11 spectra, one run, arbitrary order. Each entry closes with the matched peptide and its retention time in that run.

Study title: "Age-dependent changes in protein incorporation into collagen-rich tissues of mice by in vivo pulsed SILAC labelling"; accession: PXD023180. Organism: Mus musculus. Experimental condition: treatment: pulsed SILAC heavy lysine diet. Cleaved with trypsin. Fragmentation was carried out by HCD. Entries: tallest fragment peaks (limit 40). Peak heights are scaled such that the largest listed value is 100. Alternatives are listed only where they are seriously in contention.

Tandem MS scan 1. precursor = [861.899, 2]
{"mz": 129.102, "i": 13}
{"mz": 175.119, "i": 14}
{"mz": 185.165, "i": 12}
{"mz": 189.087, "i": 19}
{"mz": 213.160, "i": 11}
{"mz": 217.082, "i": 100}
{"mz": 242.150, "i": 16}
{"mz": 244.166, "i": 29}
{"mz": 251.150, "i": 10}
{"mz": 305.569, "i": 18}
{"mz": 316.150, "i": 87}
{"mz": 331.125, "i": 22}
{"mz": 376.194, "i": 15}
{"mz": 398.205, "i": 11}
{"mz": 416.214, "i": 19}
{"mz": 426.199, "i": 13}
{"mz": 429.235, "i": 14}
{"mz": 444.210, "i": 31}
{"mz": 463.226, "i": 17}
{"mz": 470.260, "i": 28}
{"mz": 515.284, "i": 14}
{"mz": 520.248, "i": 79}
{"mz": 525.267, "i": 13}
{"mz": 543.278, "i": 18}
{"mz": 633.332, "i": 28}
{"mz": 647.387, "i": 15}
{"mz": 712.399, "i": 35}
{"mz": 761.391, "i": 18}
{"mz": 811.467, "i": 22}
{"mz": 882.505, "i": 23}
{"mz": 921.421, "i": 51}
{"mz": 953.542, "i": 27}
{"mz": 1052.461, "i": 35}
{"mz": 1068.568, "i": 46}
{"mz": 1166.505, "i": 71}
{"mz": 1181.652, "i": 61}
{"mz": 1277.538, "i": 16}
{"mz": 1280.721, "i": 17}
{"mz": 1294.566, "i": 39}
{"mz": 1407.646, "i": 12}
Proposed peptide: SEVLQNMC(+57.02)QIGSSNR (confidence 0.99)
Identified fragments:
* 175.119 = y1
* 185.165 = VL-CO internal
* 189.087 = a2
* 213.160 = VL internal
* 217.082 = b2
* 242.150 = LQ internal
* 316.150 = b3
* 376.194 = y3
* 429.235 = b4
* 463.226 = y4
* 470.260 = EVLQ internal
* 520.248 = y5
* 633.332 = y6
* 761.391 = y7
* 921.421 = y8
* 1052.461 = y9
* 1166.505 = y10
* 1277.538 = y11-NH3
* 1294.566 = y11
* 1407.646 = y12
RT: 40.0 min

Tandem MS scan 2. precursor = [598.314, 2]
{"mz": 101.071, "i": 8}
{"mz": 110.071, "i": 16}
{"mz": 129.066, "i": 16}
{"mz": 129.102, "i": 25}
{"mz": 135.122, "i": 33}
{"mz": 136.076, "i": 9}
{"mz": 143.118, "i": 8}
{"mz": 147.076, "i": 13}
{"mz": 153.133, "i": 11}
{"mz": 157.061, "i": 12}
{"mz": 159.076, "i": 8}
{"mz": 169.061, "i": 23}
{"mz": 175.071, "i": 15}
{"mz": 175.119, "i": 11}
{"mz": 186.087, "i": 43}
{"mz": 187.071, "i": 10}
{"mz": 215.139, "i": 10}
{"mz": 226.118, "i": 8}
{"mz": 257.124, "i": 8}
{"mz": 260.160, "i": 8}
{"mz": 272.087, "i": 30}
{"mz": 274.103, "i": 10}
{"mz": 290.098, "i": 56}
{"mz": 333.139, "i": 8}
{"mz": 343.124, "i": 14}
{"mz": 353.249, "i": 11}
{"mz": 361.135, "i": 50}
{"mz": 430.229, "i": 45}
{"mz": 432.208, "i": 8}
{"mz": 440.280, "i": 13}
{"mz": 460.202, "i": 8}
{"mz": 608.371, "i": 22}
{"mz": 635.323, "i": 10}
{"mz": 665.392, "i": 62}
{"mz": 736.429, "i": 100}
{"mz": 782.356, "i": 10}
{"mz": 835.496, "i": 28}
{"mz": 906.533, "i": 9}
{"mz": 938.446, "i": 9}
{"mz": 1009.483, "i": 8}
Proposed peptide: SSDAVAGPASSLK(+6.02) (confidence 0.99)
Identified fragments:
* 101.071 = AG-CO internal
* 129.066 = AG internal
* 135.122 = y1-H2O
* 147.076 = a2
* 153.133 = y1
* 157.061 = b2-H2O
* 159.076 = AS internal
* 175.071 = b2
* 187.071 = DA internal
* 226.118 = AGP internal
* 272.087 = b3-H2O
* 274.103 = SDA internal
* 290.098 = b3
* 333.139 = a4
* 343.124 = b4-H2O
* 353.249 = y3
* 361.135 = b4
* 432.208 = a5
* 440.280 = y4
* 460.202 = b5
* 608.371 = y6
* 665.392 = y7
* 736.429 = y8
* 835.496 = y9
* 906.533 = y10
RT: 30.7 min

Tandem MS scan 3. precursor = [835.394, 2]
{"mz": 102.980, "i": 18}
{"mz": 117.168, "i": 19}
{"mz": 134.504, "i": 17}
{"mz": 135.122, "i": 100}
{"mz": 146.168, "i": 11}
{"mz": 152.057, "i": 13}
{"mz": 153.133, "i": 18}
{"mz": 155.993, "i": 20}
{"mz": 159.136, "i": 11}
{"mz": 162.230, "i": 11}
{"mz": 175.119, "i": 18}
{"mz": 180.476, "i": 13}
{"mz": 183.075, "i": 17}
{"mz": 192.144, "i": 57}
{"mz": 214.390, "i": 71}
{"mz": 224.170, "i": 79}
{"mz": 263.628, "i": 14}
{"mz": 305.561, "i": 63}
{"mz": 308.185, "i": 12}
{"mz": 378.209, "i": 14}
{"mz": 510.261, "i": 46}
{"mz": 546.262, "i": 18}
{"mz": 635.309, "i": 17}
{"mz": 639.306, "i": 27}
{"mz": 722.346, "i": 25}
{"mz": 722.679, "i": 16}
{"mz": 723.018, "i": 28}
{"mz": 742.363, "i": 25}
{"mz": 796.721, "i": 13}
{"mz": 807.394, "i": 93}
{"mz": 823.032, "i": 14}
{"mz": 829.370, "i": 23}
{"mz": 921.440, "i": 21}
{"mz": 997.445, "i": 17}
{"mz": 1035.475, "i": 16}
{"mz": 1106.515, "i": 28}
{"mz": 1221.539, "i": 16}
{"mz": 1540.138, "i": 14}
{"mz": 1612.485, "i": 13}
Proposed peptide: ADAGK(+6.02)DANNPAENGDAK(+6.02) (confidence 0.99)
Identified fragments:
* 135.122 = y1-H2O
* 153.133 = y1
* 224.170 = y2
* 378.209 = y4-H2O
* 510.261 = y5
* 546.262 = b6-H2O
* 635.309 = b7
* 639.306 = y6
* 742.363 = y15++
* 807.394 = y8
* 921.440 = y9
* 1035.475 = y10
* 1106.515 = y11
* 1221.539 = y12
RT: 20.4 min

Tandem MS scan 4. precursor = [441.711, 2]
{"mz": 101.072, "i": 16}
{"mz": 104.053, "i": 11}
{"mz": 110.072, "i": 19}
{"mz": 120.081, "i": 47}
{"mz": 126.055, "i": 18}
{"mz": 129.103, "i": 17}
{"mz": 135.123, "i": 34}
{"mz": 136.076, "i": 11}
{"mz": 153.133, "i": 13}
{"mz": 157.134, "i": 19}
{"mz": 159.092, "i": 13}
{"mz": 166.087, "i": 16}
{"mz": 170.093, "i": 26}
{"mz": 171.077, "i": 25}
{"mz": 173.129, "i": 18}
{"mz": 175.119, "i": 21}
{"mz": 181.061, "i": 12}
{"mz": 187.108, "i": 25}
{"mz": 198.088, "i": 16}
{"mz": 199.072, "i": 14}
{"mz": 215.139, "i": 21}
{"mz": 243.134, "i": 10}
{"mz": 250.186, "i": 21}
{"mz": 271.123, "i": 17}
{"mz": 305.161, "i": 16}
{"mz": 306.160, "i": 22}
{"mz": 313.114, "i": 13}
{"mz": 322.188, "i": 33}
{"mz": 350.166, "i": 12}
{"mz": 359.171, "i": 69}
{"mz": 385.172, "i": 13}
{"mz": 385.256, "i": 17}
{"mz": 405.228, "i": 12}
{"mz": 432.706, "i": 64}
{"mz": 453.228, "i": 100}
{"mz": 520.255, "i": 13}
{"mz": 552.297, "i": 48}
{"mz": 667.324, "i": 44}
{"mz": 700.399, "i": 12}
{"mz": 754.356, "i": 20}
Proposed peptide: QSDVMRF (confidence 0.99)
Identified fragments:
* 101.072 = a1
* 104.053 = imm M
* 120.081 = imm F
* 166.087 = y1
* 198.088 = b2-H2O
* 199.072 = b2-NH3
* 305.161 = y2-NH3
* 313.114 = b3-H2O
* 322.188 = y2
* 350.166 = b6-H2O++
* 359.171 = b6++
* 432.706 = p-H2O++
* 453.228 = y3
* 552.297 = y4
* 667.324 = y5
* 754.356 = y6
RT: 37.5 min

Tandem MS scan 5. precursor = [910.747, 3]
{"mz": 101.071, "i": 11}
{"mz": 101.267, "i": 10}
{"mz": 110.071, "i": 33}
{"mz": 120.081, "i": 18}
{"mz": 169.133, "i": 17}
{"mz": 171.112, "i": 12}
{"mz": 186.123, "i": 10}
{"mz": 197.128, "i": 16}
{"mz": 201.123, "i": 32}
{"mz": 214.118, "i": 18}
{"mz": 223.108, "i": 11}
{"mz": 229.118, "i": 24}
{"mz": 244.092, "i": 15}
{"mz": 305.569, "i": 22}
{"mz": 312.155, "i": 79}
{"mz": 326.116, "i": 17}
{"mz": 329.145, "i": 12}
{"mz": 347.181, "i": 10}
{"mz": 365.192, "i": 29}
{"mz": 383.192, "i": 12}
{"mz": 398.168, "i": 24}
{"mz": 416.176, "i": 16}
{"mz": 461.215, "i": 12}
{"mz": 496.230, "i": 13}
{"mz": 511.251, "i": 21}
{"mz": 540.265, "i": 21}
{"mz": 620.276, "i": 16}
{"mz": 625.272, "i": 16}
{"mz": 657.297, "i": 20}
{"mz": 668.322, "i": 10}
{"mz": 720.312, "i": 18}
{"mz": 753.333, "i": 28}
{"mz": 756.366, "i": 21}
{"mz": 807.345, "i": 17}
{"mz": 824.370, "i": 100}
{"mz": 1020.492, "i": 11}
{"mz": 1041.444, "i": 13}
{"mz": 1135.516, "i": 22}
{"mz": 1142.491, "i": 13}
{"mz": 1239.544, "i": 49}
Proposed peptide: NLHMEQAPVDLDQPTSSFHVGTC(+57.02)F (confidence 0.99)
Identified fragments:
* 101.071 = imm Q
* 110.071 = imm H
* 120.081 = imm F
* 169.133 = PV-CO internal
* 197.128 = PV internal
* 201.123 = DL-CO internal
* 229.118 = DL internal
* 244.092 = DQ internal
* 312.155 = PVD internal
* 326.116 = y2
* 329.145 = EQA internal
* 347.181 = b3-H2O
* 365.192 = b3
* 383.192 = APVD internal
* 461.215 = b8++
* 496.230 = b4
* 540.265 = PVDLD internal
* 620.276 = y11++
* 625.272 = b5
* 657.297 = PTSSFH internal
* 668.322 = PVDLDQ internal
* 720.312 = y6
* 753.333 = b6
* 807.345 = b7-NH3
* 824.370 = b7
* 1020.492 = b9
* 1041.444 = y9
* 1135.516 = b10
* 1142.491 = y10
* 1239.544 = y11
RT: 53.6 min

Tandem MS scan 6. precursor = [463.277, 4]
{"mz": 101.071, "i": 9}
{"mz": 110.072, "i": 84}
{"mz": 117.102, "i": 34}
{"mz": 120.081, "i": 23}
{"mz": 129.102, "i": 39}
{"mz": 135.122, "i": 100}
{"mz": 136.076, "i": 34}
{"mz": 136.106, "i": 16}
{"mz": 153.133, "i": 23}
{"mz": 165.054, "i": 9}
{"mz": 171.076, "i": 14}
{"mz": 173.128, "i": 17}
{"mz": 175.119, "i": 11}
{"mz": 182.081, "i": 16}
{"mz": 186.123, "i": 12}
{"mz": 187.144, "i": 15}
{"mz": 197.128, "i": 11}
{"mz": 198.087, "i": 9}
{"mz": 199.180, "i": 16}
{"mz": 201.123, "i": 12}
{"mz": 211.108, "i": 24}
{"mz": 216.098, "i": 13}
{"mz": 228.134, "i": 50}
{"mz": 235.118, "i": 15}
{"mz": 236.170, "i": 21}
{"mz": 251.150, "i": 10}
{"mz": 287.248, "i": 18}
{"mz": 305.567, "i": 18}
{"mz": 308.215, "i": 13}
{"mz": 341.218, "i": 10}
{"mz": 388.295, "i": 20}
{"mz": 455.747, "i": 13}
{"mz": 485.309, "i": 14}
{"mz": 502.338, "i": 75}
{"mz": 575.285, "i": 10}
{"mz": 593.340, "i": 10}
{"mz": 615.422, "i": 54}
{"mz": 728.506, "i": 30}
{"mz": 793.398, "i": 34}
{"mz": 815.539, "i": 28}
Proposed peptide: VQLLHTQNTSLINTK(+6.02)K(+6.02) (confidence 0.99)
Identified fragments:
* 101.071 = imm Q
* 110.072 = imm H
* 135.122 = y1-H2O
* 136.106 = y1-NH3
* 153.133 = y1
* 173.128 = SL-CO internal
* 198.087 = NT-H2O internal
* 201.123 = SL internal
* 211.108 = b2-NH3
* 216.098 = NT internal
* 228.134 = b2
* 236.170 = TK(+6.02) internal
* 251.150 = LH internal
* 287.248 = y2
* 308.215 = y5++
* 341.218 = b3
* 388.295 = y3
* 485.309 = y4-NH3
* 502.338 = y4
* 615.422 = y5
* 728.506 = y6
* 815.539 = y7
RT: 33.0 min

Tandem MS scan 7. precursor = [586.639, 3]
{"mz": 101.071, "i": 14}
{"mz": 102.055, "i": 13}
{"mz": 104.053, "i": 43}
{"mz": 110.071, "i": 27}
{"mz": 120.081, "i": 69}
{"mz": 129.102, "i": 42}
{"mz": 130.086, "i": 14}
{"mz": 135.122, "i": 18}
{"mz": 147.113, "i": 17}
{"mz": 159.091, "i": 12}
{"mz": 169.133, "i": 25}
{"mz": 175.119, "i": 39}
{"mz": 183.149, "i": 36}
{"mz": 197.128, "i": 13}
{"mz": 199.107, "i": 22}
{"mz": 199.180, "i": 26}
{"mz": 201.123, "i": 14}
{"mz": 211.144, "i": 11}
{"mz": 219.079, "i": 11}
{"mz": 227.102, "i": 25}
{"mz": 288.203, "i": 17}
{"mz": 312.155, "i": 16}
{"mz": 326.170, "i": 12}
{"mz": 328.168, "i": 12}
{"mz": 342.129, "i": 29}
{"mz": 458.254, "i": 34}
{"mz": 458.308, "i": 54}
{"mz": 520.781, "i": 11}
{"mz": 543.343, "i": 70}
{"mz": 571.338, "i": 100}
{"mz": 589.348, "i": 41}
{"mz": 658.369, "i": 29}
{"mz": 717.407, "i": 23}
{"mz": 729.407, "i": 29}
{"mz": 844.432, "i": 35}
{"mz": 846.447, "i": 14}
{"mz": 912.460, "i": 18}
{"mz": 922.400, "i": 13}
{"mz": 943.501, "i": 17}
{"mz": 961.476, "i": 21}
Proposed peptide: RIMGIPEDEQMGLLR (confidence 0.99)
Identified fragments:
* 101.071 = imm Q
* 102.055 = imm E
* 104.053 = imm M
* 175.119 = y1
* 288.203 = y2
* 342.129 = PED internal
* 458.254 = b4
* 458.308 = y4
* 543.343 = a5
* 571.338 = b5
* 589.348 = y5
* 717.407 = y6
* 846.447 = y7
* 912.460 = b8
* 961.476 = y8
RT: 47.7 min

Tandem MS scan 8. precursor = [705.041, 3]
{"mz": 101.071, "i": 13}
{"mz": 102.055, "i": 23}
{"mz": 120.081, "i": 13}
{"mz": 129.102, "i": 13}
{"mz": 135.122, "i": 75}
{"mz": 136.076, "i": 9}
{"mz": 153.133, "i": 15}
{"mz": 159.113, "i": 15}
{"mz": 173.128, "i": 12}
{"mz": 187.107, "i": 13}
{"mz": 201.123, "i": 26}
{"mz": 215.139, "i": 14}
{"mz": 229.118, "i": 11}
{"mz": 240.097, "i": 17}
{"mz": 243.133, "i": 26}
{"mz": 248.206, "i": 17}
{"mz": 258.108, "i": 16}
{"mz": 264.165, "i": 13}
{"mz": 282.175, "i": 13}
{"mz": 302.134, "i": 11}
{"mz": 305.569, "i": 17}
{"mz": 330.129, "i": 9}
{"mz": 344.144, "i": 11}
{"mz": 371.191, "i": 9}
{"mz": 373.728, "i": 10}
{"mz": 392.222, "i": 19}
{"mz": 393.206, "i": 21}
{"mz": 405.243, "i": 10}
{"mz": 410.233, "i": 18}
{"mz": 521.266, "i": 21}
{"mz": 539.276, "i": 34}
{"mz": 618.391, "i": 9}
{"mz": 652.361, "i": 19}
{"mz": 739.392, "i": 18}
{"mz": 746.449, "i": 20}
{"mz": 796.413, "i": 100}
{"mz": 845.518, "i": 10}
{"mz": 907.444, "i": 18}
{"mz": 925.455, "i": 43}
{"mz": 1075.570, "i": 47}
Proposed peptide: IK(+6.02)LEQQVDDLEGSLEQEK(+6.02) (confidence 0.99)
Identified fragments:
* 101.071 = imm Q
* 102.055 = imm E
* 135.122 = y1-H2O
* 153.133 = y1
* 173.128 = SL-CO internal
* 201.123 = SL internal
* 215.139 = LE-CO internal
* 229.118 = DL internal
* 240.097 = EQ-H2O internal
* 243.133 = LE internal
* 248.206 = b2
* 258.108 = EQ internal
* 264.165 = y2-H2O
* 282.175 = y2
* 330.129 = VDD internal
* 344.144 = DDL internal
* 371.191 = LEQ internal
* 373.728 = b6++
* 392.222 = y3-H2O
* 393.206 = y3-NH3
* 410.233 = y3
* 521.266 = y4-H2O
* 539.276 = y4
* 618.391 = b5
* 652.361 = y5
* 739.392 = y6
* 746.449 = b6
* 796.413 = y7
* 845.518 = b7
* 907.444 = y8-H2O
* 925.455 = y8
* 1075.570 = b9
RT: 48.3 min

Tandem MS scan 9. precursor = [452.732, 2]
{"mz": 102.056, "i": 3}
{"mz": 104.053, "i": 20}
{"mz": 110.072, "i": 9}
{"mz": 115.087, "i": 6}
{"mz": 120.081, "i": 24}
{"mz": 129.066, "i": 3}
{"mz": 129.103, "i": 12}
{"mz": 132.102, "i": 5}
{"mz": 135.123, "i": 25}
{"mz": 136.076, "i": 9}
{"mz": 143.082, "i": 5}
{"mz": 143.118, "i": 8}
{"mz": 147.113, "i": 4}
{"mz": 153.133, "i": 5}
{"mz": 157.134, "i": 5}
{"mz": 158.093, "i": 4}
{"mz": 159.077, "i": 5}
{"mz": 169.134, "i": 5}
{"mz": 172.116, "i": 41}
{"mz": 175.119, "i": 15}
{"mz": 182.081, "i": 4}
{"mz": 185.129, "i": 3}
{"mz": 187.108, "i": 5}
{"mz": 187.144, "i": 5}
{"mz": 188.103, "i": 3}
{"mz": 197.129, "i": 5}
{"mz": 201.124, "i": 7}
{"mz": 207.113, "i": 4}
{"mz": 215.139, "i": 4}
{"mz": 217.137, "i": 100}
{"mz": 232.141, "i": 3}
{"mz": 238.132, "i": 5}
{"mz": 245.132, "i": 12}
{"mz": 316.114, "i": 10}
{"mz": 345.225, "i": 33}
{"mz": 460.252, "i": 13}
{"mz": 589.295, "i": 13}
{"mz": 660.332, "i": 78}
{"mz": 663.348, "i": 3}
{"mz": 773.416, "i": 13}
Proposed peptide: MIAEDLGR (confidence 0.99)
Identified fragments:
* 102.056 = imm E
* 104.053 = imm M
* 157.134 = IA-CO internal
* 158.093 = y1-NH3
* 175.119 = y1
* 185.129 = IA internal
* 217.137 = a2
* 232.141 = y2
* 245.132 = b2
* 316.114 = AED internal
* 345.225 = y3
* 460.252 = y4
* 589.295 = y5
* 660.332 = y6
* 773.416 = y7
RT: 34.8 min

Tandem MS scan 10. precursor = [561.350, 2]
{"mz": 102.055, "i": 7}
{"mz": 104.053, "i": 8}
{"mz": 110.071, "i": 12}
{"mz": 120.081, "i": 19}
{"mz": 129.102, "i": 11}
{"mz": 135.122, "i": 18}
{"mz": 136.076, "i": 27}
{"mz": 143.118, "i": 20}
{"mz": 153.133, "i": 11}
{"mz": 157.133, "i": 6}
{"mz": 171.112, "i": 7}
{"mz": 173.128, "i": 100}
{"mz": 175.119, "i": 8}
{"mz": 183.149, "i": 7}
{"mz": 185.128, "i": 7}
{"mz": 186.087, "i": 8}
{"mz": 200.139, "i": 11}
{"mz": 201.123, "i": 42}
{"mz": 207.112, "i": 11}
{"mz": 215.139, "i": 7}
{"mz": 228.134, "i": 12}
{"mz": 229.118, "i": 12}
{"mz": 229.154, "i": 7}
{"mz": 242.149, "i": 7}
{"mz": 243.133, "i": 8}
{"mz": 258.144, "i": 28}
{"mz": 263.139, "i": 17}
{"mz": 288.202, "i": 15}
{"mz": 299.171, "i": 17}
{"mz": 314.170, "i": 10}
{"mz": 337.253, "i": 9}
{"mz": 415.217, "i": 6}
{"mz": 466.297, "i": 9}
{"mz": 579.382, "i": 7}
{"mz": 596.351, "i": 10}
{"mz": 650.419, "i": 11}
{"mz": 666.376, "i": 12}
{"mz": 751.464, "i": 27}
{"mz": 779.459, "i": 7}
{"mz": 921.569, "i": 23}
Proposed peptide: SLGITAIELAK(+6.02) (confidence 0.99)
Identified fragments:
* 102.055 = imm E
* 135.122 = y1-H2O
* 143.118 = LG-CO internal
* 153.133 = y1
* 157.133 = AI-CO internal
* 171.112 = LG internal
* 173.128 = a2
* 185.128 = AI internal
* 201.123 = b2
* 215.139 = IT internal
* 243.133 = IE internal
* 258.144 = b3
* 314.170 = AIE internal
* 337.253 = y3
* 415.217 = TAIE internal
* 466.297 = y4
* 579.382 = y5
* 650.419 = y6
* 751.464 = y7
* 921.569 = y9
RT: 49.4 min

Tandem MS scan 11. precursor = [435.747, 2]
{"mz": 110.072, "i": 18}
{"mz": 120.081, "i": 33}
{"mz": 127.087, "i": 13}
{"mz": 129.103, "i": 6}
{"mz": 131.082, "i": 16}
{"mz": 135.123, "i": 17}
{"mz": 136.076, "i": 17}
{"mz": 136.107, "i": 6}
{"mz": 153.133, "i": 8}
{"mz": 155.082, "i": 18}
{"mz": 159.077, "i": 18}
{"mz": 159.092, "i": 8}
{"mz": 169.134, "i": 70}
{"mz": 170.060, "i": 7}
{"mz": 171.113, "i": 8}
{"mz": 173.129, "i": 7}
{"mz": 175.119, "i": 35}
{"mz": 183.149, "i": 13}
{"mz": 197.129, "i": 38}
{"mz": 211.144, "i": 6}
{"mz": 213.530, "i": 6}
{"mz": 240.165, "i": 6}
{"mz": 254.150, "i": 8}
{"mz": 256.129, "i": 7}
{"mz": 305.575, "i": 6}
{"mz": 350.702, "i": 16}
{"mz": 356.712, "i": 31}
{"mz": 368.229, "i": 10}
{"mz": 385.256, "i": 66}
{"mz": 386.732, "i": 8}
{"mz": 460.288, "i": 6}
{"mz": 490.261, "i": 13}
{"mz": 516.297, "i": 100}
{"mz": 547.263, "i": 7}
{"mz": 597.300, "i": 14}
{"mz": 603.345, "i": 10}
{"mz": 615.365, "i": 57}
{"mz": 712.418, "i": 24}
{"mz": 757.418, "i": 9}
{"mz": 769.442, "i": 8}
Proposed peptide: TGPVMPIR (confidence 0.99)
Identified fragments:
* 127.087 = GP-CO internal
* 131.082 = a2
* 155.082 = GP internal
* 159.077 = b2
* 169.134 = PV-CO internal
* 175.119 = y1
* 183.149 = PI-CO internal
* 197.129 = PV internal
* 211.144 = PI internal
* 254.150 = GPV internal
* 256.129 = b3
* 356.712 = y6++
* 368.229 = y3-NH3
* 385.256 = y3
* 516.297 = y4
* 615.365 = y5
* 712.418 = y6
* 769.442 = y7
RT: 34.8 min